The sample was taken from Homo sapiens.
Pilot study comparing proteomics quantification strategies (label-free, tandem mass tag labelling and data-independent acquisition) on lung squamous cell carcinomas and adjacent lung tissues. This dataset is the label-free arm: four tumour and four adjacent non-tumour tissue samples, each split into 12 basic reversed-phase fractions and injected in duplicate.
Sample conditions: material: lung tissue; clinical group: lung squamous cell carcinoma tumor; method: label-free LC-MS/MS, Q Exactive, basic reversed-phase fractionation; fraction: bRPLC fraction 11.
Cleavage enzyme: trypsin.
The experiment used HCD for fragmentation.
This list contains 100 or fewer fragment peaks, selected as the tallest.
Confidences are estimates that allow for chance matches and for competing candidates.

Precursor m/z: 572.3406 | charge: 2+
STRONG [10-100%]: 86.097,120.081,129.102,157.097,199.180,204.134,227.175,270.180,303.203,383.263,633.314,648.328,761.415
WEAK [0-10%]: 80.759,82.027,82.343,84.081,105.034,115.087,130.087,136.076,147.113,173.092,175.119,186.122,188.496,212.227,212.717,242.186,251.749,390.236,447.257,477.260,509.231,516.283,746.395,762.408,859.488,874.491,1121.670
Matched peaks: 147.113 [y1 +K] | 204.134 [y2 +G] | 303.203 [y3 +V] | 390.236 [y4 +S] | 477.260 [y5 +S] | 648.328 [y7 +GN] | 761.415 [y8 +I] | 874.491 [y9 +L] | 157.097 [b1 +(carb)-L] | 270.180 [b2 +L] | 383.263 [b3 +L] | 130.087 [y1-17] | 186.122 [y2-18] | 129.102 [a1] | 242.186 [a2] | 199.180 [int(LL-28)] | 227.175 [int(LL)] | 84.081 [K-17 immonium] | 86.097 [L/I immonium]
Leading candidate: (carb)-LLLIGNSSVGK (35%) or (carb)-LLIIGNSSVGK (30%) or (carb)-ILIIGNSSVGK (30%)
The sequence fits with Ile and with Leu.